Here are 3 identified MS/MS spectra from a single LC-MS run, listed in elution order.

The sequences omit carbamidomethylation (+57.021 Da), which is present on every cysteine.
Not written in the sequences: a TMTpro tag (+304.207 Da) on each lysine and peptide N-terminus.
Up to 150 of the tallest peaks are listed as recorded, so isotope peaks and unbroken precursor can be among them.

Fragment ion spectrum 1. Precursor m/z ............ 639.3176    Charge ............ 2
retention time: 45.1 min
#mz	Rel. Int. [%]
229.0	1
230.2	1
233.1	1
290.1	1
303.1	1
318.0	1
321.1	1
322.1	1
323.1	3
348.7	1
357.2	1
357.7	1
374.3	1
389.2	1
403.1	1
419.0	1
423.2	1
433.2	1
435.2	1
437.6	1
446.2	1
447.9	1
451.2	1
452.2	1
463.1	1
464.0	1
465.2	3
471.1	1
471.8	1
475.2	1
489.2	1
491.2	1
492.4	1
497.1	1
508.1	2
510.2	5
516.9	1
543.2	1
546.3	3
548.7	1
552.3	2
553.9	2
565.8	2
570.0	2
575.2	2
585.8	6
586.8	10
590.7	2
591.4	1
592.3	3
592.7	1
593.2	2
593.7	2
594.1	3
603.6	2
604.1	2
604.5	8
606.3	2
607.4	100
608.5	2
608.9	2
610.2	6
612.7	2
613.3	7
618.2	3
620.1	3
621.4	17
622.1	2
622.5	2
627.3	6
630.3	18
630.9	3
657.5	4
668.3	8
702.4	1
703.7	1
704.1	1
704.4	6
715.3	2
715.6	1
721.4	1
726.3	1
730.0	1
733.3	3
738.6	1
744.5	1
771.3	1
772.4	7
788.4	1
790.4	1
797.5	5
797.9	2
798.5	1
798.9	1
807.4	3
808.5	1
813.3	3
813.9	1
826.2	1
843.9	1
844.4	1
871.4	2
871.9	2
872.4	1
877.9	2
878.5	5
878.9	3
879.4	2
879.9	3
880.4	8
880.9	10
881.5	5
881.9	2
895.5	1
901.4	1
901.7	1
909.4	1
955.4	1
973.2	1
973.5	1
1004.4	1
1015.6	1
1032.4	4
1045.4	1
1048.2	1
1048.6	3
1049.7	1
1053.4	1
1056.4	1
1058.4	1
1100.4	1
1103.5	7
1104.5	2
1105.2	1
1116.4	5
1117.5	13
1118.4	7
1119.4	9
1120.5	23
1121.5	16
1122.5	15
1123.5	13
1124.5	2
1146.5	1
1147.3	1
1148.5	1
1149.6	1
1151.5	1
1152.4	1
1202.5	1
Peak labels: 465.2: b1, 546.3: y5-NH3, 630.3: p-H2O 2+, 715.3: b3, 772.4: b4, 813.3: y7, 1032.4: b6, 1103.5: b7, 1104.5: b7 isotope
First choice: CSYGPYAR
P(correct): 0.90
Other candidates: none close

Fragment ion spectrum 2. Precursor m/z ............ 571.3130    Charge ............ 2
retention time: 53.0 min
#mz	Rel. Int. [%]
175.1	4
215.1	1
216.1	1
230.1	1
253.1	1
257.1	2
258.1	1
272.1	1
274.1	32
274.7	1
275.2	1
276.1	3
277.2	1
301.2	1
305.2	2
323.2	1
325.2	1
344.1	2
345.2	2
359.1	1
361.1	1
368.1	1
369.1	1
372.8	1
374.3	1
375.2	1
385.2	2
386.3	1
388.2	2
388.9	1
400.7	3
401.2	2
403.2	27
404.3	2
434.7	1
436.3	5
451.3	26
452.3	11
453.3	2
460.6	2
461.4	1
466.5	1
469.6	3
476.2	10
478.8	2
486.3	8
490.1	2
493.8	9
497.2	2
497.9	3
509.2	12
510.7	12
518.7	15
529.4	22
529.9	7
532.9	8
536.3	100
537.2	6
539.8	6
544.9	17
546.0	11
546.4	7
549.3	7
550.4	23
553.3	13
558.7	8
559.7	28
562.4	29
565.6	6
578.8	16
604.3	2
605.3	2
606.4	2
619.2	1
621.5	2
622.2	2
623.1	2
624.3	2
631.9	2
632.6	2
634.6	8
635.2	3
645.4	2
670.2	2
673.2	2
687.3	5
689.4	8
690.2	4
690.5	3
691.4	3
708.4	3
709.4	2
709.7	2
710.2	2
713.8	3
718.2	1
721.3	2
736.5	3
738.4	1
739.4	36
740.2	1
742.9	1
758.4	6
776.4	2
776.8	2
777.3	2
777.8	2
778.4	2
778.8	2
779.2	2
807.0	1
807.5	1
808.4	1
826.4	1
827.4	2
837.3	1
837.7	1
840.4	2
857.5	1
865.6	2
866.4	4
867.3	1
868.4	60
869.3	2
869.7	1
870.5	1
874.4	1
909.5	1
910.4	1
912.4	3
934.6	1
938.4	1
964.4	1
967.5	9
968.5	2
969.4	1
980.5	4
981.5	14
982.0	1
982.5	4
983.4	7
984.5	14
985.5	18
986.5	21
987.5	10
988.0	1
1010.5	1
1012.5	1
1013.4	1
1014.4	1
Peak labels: 175.1: y1, 257.1: y2-NH3, 274.1: y2, 403.2: y3, 404.3: y3 isotope, 452.3: b1, 453.3: b1 isotope, 562.4: p-H2O 2+, 606.4: b3-H2O, 624.3: b3, 739.4: b4, 740.2: b4 isotope, 868.4: b5, 869.3: b5 isotope, 967.5: b6, 968.5: b6 isotope
First choice: FATDEVR
P(correct): 0.95
Other candidates: none close

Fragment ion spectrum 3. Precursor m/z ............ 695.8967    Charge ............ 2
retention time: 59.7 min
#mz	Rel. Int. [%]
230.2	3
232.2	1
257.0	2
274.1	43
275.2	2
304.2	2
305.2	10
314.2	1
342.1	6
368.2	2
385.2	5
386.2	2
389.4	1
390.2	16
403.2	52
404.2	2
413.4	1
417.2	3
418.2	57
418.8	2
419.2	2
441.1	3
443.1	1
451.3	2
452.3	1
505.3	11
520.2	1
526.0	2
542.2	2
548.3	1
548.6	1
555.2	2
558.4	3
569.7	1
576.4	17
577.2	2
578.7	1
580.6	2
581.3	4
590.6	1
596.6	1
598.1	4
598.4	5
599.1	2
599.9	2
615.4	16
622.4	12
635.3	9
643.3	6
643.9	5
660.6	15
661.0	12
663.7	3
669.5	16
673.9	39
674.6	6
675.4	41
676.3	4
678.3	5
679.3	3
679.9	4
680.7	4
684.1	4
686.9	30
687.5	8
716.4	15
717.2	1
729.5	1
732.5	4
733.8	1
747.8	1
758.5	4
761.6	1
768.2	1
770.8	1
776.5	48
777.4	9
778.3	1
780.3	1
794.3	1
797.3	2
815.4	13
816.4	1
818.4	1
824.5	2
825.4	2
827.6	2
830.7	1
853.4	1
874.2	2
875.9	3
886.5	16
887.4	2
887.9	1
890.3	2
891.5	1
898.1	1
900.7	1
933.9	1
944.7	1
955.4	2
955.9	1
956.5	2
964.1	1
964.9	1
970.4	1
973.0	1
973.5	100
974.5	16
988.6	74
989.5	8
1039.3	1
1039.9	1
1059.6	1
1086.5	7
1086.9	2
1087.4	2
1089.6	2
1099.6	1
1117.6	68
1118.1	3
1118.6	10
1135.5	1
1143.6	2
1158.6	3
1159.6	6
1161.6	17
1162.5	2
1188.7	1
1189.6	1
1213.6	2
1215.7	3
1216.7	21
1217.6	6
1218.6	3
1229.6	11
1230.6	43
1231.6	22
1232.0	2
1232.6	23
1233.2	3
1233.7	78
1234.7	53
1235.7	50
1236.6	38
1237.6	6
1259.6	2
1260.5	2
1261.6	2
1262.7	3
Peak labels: 274.1: y2, 385.2: y3-H2O, 390.2: a1, 403.2: y3, 404.2: y3 isotope, 418.2: b1, 505.3: b2, 558.4: b3-H2O, 576.4: b3, 577.2: b3 isotope, 615.4: y5, 675.4: b4, 676.3: b4 isotope, 686.9: p-H2O 2+, 716.4: y6, 717.2: y6 isotope, 758.5: b5-H2O, 776.5: b5, 777.4: b5 isotope, 815.4: y7, 816.4: y7 isotope, 886.5: y8, 887.4: y8 isotope, 973.5: y9, 974.5: y9 isotope, 988.6: b7, 989.5: b7 isotope, 1089.6: a8, 1117.6: b8, 1216.7: b9, 1217.6: b9 isotope
First choice: ISAVTPDEVR
P(correct): 0.99
Other candidates: none close

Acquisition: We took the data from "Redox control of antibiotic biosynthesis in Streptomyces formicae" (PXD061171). Source species: Streptomyces formicae. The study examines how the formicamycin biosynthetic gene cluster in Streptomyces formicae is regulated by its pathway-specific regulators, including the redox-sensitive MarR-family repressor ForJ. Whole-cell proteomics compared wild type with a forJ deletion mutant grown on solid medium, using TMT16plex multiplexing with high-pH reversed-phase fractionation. Experimental condition: material: whole-cell biomass; medium: SFM agar; time: 5 days growth. The proteins had been digested by trypsin. Peptides were fragmented with CID and the spectra were recorded on Orbitrap Eclipse. Fragment tolerance: 0.5 m/z.